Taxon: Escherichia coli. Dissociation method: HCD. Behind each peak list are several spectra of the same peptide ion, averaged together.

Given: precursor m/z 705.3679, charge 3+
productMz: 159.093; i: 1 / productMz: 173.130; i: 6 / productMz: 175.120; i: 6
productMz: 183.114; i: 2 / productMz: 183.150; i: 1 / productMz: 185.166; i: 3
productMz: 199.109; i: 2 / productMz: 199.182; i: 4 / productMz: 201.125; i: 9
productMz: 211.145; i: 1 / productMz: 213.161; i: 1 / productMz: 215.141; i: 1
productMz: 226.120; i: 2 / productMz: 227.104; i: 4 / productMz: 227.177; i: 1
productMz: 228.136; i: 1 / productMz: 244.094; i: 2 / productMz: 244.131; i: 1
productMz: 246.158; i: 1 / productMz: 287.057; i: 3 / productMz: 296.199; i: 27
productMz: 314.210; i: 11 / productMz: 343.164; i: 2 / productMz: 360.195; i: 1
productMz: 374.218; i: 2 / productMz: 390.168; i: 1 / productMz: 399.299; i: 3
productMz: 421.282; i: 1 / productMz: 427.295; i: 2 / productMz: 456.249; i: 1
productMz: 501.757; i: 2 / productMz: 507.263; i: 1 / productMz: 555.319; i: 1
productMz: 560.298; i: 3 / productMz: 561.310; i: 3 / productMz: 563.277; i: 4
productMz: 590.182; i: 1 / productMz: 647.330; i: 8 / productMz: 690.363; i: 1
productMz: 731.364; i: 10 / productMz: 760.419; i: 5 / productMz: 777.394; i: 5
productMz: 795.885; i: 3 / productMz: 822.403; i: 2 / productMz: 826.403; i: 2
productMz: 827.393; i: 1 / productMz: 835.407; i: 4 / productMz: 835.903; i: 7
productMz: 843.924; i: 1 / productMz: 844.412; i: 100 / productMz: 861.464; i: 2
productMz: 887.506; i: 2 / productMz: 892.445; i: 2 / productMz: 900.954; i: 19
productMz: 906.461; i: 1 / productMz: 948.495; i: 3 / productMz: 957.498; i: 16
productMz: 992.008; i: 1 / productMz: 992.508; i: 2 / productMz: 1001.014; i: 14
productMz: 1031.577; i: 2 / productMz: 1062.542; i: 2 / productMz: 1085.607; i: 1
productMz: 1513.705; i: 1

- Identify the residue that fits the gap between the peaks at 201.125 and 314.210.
  It works out to 113.085, which fits leucine or isoleucine (L/I) (residue mass 113.084).

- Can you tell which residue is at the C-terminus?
  Arginine, R.

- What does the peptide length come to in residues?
  The peptide is 18 residues long.

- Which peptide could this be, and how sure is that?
  1. LSIIPEYTLNSTLSWQAR plus a sodium ion in place of a proton (+21.982 Da), site not determined, probability 0.99

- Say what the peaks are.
  159.093 W immonium, 173.130 a2+, 175.120 y1+, 183.114 b2-H2O+, 183.150 internal-IP-CO, 199.182 internal-II-CO, 201.125 b2+, 211.145 internal-IP, 215.141 internal-TL, 227.177 internal-II, 228.136 internal-LN, 246.158 y2+, 296.199 b3-H2O+, 314.210 b3+, 374.218 y3+, 399.299 a4+, 427.295 b4+, 560.298 y4+, 647.330 y5+, 760.419 y6+, 795.885 y13++, 835.407 y14-H2O++, 835.903 y14-NH3++, 844.412 y14++, 861.464 y7+, 892.445 y15-NH3++, 900.954 y15++, 948.495 y8+, 957.498 y16++, 992.008 y17-H2O++, 992.508 y17-NH3++, 1001.014 y17++, 1062.542 y9+